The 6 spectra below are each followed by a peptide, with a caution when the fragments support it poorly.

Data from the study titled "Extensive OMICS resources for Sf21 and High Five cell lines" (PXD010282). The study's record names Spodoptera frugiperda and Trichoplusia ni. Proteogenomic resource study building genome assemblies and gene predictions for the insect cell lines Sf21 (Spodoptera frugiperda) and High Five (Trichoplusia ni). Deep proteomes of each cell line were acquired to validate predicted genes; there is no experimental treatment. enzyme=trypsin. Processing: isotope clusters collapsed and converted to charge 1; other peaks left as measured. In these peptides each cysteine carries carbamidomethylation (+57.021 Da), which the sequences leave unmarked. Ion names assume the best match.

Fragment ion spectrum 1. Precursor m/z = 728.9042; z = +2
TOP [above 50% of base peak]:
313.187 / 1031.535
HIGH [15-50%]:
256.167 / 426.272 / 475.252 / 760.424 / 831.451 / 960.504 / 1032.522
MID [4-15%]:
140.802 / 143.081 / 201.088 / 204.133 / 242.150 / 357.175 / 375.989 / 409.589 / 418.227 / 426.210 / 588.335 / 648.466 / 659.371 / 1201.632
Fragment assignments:
143.081  b(1)
201.088  int(AE)
204.133  y(2)
242.150  int(GLA)
256.167  b(2)
313.187  b(3)
357.175  int(AIGD)
418.227  y(4)
426.272  b(4)
475.252  y(5)
588.335  y(6)
659.371  y(7)
760.424  y(8)
831.451  y(9)
960.504  y(10)
1031.535  y(11)
1201.632  y(13)
Interpretation: (carb)-VLGLAEATAIGDVGK (confidence 0.85)
Error: +0.4 ppm
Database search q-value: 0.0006
Neutral mass: 1455.794 Da

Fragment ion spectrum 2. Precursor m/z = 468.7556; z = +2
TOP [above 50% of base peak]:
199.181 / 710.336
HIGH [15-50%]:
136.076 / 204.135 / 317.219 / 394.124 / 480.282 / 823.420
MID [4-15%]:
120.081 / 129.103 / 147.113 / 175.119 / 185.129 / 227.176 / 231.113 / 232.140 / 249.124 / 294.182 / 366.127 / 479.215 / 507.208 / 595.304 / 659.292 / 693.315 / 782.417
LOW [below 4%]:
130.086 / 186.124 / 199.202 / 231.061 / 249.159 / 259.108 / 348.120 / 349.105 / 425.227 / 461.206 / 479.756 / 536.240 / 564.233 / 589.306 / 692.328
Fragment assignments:
129.103  y(1)-H2O
130.086  y(1)-NH3
136.076  imm Y
147.113  y(1)
186.124  y(2)-H2O
199.181  a(2)
204.135  y(2)
227.176  b(2)
231.061  int(N(deam)D)
317.219  y(3)
394.124  int(N(deam)DY)
480.282  y(4)
507.208  int(LN(deam)DY)
595.304  y(5)
692.328  y(6)-H2O
693.315  y(6)-NH3
710.336  y(6)
823.420  y(7)
Interpretation: LLN(deam)DYLGK (confidence 0.99)
Error: +0.3 ppm
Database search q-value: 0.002
Neutral mass: 935.497 Da

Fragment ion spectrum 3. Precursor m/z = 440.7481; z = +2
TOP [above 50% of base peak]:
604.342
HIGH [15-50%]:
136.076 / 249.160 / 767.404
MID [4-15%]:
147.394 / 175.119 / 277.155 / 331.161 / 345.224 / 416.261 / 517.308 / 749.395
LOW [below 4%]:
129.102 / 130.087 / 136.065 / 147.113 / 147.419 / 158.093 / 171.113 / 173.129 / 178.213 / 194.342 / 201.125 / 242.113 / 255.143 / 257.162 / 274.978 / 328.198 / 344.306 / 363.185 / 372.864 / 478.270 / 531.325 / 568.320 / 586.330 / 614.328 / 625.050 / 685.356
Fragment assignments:
136.076  imm Y
158.093  y(1)-NH3
171.113  int(AV)
175.119  y(1)
249.160  a(2)
257.162  y(2)-NH3
277.155  b(2)
328.198  y(3)-NH3
331.161  int(STAA)
345.224  y(3)
416.261  y(4)
517.308  y(5)
586.330  y(6)-H2O
604.342  y(6)
749.395  y(7)-H2O
767.404  y(7)
Interpretation: LYSTAAVR (confidence 0.99)
Error: +0.3 ppm
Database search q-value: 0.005
Neutral mass: 879.482 Da

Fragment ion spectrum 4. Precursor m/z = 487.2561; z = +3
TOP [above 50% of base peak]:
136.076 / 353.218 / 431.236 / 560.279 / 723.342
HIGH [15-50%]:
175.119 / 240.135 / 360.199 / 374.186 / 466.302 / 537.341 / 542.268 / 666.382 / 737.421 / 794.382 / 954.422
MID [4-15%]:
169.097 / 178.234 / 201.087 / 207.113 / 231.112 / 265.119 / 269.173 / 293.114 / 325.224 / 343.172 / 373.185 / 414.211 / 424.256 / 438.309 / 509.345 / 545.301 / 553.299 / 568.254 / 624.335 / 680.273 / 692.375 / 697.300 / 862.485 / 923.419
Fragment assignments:
136.076  imm Y
169.097  b(2)
175.119  y(1)
201.087  int(AE)
240.135  b(3)
265.119  int(YE-CO)
293.114  int(YE)
325.224  a(4)
343.172  y(3)-NH3
353.218  b(4)
360.199  y(3)
414.211  y(4)-NH3
431.236  y(4)
438.309  a(5)
466.302  b(5)
509.345  a(6)
537.341  b(6)
542.268  y(5)-H2O
560.279  y(5)
666.382  b(7)
723.342  y(6)
737.421  b(8)
794.382  y(7)
923.419  y(8)
Interpretation: PAALIAEAYEAGQR (confidence 0.99)
Error: -0.2 ppm
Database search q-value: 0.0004
Neutral mass: 1458.746 Da

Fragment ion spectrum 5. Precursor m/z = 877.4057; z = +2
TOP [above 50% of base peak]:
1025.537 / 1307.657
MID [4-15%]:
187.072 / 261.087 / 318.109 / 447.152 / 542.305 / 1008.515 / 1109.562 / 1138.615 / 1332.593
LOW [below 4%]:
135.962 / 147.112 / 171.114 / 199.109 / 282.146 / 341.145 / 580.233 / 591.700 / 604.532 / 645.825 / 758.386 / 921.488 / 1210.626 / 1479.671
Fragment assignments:
147.112  y(1)
171.114  int(PT-CO)
187.072  int(GE)
199.109  int(PT)
261.087  b(2)
318.109  b(3)
447.152  b(4)
645.825  y(11)-NH3²⁺
921.488  y(7)
1008.515  y(8)
1109.562  y(9)
1210.626  y(10)
1307.657  y(11)
1332.593  b(12)
Interpretation: YN(-nh3)GEPTTSLDRDFQK (confidence 0.70)
Neutral mass: 1752.797 Da

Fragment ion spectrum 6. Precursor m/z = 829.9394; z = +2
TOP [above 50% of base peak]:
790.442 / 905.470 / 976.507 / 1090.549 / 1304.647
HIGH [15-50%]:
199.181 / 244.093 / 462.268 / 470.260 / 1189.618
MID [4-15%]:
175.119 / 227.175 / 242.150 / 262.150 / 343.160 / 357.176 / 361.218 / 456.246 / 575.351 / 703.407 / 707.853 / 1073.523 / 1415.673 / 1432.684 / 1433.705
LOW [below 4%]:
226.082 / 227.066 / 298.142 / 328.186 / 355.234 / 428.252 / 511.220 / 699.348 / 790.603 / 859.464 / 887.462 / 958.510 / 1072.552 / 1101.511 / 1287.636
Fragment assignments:
175.119  y(1)
199.181  a(2)
227.175  b(2)
242.150  int(LQ)
244.093  int(QD)
262.150  y(2)
343.160  int(QDV)
355.234  b(3)
357.176  int(LQD)
361.218  y(3)
456.246  int(LQDV)
462.268  y(4)
470.260  b(4)
575.351  y(5)
703.407  y(6)
707.853  y(13)-H2O²⁺
790.442  y(7)
887.462  y(8)-H2O
905.470  y(8)
976.507  y(9)
1073.523  y(10)-NH3
1090.549  y(10)
1189.618  y(11)
1304.647  y(12)
1415.673  y(13)-NH3
Interpretation: LLQDVNAN(deam)SQITVSR (confidence 0.99)
Error: +0.4 ppm
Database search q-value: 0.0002
Neutral mass: 1657.864 Da